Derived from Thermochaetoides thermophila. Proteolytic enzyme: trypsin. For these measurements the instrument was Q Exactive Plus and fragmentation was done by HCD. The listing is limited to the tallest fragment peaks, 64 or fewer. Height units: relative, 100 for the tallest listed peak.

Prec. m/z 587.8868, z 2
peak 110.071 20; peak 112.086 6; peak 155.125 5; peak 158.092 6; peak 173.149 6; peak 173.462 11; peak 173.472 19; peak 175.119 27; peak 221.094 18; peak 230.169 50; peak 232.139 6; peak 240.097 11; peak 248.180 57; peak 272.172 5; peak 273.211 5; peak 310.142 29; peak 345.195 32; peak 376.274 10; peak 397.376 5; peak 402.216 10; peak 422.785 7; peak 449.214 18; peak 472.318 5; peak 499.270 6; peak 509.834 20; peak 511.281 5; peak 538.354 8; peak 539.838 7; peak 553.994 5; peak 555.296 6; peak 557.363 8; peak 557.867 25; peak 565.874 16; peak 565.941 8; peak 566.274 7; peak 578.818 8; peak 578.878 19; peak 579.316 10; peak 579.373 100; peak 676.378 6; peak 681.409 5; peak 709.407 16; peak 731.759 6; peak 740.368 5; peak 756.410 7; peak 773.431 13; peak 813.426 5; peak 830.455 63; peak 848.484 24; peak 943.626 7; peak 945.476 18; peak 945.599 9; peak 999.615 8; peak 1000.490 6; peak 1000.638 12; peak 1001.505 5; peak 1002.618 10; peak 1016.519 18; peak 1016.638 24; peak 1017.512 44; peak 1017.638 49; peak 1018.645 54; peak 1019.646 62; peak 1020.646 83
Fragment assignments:
579.37,p-NH3(2+)
230.17,tag ion
175.12,y1
578.88,p-H2O(2+)
1000.64,b6
422.79,b4(2+)
943.63,b5
158.09,y1-NH3
112.09,imm(R-NH3)
232.14,y2
472.32,b5(2+)
Top candidate: (+229.16)-K(+229.16)TVGVGR
Probability correct: 80%